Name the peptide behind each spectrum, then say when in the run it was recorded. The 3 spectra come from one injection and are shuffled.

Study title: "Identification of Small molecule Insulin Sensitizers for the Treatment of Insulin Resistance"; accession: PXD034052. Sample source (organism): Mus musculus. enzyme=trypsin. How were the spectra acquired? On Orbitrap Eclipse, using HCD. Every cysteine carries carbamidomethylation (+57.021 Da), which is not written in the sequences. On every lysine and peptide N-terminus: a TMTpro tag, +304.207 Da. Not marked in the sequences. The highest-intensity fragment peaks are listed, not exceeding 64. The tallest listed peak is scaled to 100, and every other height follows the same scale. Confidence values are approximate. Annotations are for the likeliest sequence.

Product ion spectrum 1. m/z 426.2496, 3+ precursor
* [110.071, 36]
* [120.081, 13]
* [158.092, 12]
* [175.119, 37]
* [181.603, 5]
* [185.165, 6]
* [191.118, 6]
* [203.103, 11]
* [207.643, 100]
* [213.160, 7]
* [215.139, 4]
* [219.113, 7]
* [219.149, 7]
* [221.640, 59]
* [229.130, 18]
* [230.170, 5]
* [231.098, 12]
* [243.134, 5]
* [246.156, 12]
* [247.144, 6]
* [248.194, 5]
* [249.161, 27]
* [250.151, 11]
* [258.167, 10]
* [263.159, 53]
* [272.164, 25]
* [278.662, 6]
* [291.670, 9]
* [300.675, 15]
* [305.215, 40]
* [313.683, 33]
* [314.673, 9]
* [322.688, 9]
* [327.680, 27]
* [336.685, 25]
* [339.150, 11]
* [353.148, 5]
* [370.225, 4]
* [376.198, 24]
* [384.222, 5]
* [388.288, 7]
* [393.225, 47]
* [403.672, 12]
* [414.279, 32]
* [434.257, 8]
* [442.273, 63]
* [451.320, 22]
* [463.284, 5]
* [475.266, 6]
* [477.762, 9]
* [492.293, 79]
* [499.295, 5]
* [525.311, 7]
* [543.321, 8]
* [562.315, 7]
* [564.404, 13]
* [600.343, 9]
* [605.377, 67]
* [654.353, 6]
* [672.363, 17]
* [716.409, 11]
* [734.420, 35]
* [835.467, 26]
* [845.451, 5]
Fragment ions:
175.119 y1
246.156 y2
393.225 y3
492.293 y4
605.377 y5
734.420 y6
835.467 y7
442.273 b1
221.640 b1^2+
543.321 b2
272.164 b2^2+
672.363 b3
336.685 b3^2+
158.092 y1-17
229.130 y2-17
376.198 y3-17
475.266 y4-17
716.409 y6-18
525.311 b2-18
263.159 b2-18^2+
654.353 b3-18
327.680 b3-18^2+
384.222 b4-18^2+
414.279 a1
185.165 internal IV-28
191.118 internal FA-28
203.103 internal TE-28
213.160 internal IV
215.139 internal EI-28
219.113 internal FA
219.149 internal VF-28
231.098 internal TE
243.134 internal EI
247.144 internal VF
110.071 immonium H
120.081 immonium F
305.215 tag ion
Candidates:
  HTEIVFAR - 99%
Retention time: 11.8 min

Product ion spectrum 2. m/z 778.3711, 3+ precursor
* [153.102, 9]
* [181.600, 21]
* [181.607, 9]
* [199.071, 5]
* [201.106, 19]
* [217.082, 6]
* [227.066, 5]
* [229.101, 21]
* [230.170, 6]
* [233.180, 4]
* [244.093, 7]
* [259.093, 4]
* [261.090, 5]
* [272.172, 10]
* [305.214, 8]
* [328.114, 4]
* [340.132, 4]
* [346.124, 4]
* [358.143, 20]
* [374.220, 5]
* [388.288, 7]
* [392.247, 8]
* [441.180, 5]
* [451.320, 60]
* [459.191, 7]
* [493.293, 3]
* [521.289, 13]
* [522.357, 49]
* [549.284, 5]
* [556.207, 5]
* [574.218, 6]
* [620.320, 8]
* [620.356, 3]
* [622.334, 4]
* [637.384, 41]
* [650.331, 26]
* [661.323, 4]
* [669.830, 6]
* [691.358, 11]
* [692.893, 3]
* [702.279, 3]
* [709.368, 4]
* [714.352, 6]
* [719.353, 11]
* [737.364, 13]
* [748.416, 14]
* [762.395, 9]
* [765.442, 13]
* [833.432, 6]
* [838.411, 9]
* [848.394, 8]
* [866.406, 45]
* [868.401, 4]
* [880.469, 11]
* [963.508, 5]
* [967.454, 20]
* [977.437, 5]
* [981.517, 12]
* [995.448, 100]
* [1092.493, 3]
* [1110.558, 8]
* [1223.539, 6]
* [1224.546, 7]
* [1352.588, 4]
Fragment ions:
451.320 y1
522.357 y2
637.384 y3
765.442 y4
880.469 y5
981.517 y6
1110.558 y7
669.830 y9^2+
392.247 b1
521.289 b2
650.331 b3
737.364 b4
866.406 b5
995.448 b6
1092.493 b7
1223.539 b8
1352.588 b9
620.356 y3-17
748.416 y4-17
963.508 y6-18
661.323 y9-17^2+
719.353 b4-18
848.394 b5-18
977.437 b6-18
493.293 a2
622.334 a3
709.368 a4
838.411 a5
967.454 a6
199.071 internal ES-18
201.106 internal PM-28
217.082 internal ES
229.101 internal PM
244.093 internal DQ
259.093 internal EE
261.090 internal ME
328.114 internal EES-18
340.132 internal EPM-18
346.124 internal EES
358.143 internal EPM
459.191 internal PMET
574.218 internal PMETD
702.279 internal PMETDQ
305.214 tag ion
1224.546 b8 isotope
Candidates:
  SEESEEPMETDQN[+0.9840]AK - 99%
Retention time: 8.8 min

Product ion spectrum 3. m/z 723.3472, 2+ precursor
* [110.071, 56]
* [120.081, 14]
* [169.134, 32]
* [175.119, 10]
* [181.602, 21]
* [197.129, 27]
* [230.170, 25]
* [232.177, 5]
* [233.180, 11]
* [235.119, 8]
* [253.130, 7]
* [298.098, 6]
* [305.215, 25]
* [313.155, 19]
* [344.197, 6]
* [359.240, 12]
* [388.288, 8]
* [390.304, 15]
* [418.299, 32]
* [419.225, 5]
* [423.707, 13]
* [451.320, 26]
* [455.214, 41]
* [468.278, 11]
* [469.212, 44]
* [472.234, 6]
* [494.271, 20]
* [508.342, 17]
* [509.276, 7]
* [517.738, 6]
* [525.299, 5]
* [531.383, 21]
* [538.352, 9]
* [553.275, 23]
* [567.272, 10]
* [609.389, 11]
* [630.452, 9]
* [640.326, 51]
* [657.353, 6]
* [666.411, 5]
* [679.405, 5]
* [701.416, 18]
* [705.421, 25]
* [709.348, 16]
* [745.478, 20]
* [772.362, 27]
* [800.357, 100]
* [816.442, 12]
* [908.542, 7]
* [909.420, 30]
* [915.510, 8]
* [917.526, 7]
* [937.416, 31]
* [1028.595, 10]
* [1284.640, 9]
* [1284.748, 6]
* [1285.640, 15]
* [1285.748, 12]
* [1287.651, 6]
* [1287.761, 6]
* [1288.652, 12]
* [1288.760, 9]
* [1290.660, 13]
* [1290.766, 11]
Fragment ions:
313.155 y2
509.276 y4
468.278 b1
525.299 b2
640.326 b3
800.357 b4
937.416 b5
469.212 b5^2+
517.738 b6^2+
567.272 b7^2+
772.362 a4
909.420 a5
344.197 internal PVF
110.071 immonium H
120.081 immonium F
305.215 tag ion
Candidates:
  YGDCHPVFF - 99%
Retention time: 36.5 min